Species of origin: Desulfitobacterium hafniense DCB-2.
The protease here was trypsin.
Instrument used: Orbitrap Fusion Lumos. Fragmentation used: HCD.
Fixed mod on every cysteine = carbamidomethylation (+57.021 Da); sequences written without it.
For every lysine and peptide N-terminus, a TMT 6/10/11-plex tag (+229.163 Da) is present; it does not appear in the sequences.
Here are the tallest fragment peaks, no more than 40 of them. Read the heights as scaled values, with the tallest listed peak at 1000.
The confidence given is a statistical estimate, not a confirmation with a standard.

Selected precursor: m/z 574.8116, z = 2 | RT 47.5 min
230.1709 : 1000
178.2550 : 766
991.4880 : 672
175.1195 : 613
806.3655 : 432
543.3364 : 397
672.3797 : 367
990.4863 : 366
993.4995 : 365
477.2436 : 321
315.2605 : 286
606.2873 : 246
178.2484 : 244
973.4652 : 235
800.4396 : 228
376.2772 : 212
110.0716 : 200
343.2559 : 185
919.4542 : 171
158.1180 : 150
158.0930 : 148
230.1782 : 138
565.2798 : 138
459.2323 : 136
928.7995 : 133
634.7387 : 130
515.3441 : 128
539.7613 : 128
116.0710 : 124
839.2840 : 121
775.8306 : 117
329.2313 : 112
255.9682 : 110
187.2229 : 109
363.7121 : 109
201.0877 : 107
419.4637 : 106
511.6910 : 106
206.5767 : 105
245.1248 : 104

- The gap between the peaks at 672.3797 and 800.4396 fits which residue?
  That is a gap of 128.0599, so it matches glutamine (Q) (residue mass 128.0586).

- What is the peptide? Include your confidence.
  - IAEEQSSR - very strong, 98%

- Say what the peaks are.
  {"175.1195": "y1+", "477.2436": "y4+", "606.2873": "y5+", "806.3655": "y7+", "343.2559": "b1+", "543.3364": "b3+", "672.3797": "b4+", "800.4396": "b5+", "158.0930": "y1-NH3+", "245.1248": "y2-NH3+", "459.2323": "y4-H2O+", "315.2605": "a1+", "515.3441": "a3+", "230.1709": "whole tag"}

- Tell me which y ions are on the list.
  y1, y4, y5 and y7.

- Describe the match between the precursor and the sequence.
  +4.4 ppm, based on a calculated m/z of 574.8091.

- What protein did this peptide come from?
  ABC transporter related (Dhaf_3220, B8G1I7), residues 535 to 542.

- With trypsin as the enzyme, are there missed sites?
  No.